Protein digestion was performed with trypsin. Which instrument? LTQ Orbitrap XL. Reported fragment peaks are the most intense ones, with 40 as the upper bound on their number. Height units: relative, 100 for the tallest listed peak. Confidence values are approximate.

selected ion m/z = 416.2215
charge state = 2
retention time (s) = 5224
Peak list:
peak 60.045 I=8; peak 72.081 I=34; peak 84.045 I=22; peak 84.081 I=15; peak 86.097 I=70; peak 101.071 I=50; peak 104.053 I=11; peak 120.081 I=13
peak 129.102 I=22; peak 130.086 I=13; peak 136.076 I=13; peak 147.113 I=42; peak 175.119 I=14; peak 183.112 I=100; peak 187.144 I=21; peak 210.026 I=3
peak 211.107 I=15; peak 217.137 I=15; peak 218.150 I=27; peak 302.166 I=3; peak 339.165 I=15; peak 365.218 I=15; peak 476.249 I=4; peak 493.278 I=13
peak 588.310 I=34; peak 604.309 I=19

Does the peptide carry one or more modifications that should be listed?
Yes. Modification(s): cyclisation to pyroglutamate on the N-terminus.

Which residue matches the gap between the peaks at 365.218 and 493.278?
The match is glutamine (Q): gap 128.060, residue mass 128.059.

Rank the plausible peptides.
1. [Gln->pyro-Glu]-QVQQFAK | high

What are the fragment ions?
  72.08 Imm-V
  84.05 a1
  84.08 Imm-K-NH3
  101.07 Imm-Q
  120.08 Imm-F
  129.10 y1-H2O
  130.09 y1-NH3
  147.11 y1
  183.11 a2
  211.11 b2
  218.15 y2
  339.17 b3
  365.22 y3
  476.25 y4-NH3
  493.28 y4
  604.31 y5-NH3

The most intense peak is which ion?
You are looking at a2 at m/z 183.112, which corresponds to the first 2 residues (QV), charge 1+, minus CO.

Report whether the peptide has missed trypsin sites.
None.

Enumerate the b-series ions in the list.
b2 and b3.